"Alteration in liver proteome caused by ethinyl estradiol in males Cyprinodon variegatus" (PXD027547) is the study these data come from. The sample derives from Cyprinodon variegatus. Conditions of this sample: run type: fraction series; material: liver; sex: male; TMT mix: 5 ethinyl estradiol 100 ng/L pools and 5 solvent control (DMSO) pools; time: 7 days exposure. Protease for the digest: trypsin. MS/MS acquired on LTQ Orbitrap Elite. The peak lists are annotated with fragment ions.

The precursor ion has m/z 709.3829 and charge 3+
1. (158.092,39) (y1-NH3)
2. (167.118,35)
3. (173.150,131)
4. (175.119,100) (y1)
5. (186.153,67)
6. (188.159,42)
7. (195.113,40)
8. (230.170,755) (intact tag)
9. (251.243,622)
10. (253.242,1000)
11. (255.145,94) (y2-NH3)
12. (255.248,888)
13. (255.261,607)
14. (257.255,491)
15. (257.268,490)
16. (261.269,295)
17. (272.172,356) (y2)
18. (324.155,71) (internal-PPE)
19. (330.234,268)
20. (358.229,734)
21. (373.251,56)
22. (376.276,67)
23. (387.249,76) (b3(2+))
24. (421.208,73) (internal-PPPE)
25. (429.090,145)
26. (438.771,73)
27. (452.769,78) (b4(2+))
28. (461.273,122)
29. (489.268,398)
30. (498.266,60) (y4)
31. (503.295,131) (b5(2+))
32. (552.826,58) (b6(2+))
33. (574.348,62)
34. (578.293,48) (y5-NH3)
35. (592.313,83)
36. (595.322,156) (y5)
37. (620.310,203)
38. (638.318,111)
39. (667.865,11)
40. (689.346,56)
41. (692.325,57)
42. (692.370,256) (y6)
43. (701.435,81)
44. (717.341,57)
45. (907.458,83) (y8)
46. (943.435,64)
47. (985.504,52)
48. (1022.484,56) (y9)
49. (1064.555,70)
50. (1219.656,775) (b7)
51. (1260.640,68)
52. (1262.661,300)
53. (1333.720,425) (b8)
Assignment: [+229.1629]-GK[+229.1629]EMTVDNTPPPEPR - 99%
Molecular formula: C86[13C]8H154N22[15N]2O29S
Monoisotopic mass: 2125.1243 Da
Precursor mass error: +1.2 ppm
Matched intensity: 32%
Bond coverage: 11 of 14
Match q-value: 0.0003
Organism: Cyprinodon variegatus
Observed mass: 2125.127 Da
Residues the ladder does not order: G1-E3, P12-E13